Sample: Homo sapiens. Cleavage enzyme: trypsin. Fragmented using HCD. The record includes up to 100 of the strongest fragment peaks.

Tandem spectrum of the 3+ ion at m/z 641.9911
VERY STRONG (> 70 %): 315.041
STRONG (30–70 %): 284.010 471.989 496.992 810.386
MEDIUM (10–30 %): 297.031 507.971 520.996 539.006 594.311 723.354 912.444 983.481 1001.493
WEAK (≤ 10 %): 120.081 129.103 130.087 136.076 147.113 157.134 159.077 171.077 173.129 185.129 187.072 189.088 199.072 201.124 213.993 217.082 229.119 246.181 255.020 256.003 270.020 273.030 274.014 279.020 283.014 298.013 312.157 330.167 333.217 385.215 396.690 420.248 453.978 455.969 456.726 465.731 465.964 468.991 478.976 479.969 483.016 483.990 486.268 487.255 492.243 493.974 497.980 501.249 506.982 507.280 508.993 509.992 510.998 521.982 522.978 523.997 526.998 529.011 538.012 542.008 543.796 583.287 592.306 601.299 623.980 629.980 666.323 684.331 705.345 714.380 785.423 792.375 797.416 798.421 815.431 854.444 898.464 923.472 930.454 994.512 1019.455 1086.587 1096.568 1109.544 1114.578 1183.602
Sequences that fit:
1. ESLDRTLDALSESSSSVK, probability 99%
Modifications: none
Molecular formula: C78H134N22O34
Calculated monoisotopic mass: 1922.9433 Da
Precursor error: +4.3 ppm
Matched intensity: 35%
Bond coverage: 14 of 17
Observed mass: 1922.951 Da
Order taken from the database: E1-S2, D4-R5, T6-L7
Peak labels:
y1-H2O	129.103
y1-NH3	130.087
y1	147.113
a2	189.088
b2-H2O	199.072
b2	217.082
y2	246.181
b3-H2O	312.157
b3	330.167
y3	333.217
y8-H2O^2+	396.690
y4	420.248
b8-H2O^2+	456.726
b8^2+	465.731
LDRT internal	486.268
b9-H2O^2+	492.243
b9^2+	501.249
y5	507.280
b5-H2O	583.287
b11-H2O^2+	592.306
y6	594.311
b5	601.299
b6-H2O	684.331
y7-H2O	705.345
y7	723.354
y8-H2O	792.375
b7-H2O	797.416
y8	810.386
b7	815.431
y16^2+	854.444
b8-H2O	912.444
y9	923.472
b8	930.454
b9-H2O	983.481
y10	994.512
b9	1001.493
a10	1086.587
b10-H2O	1096.568
y11	1109.544
b10	1114.578
b11-H2O	1183.602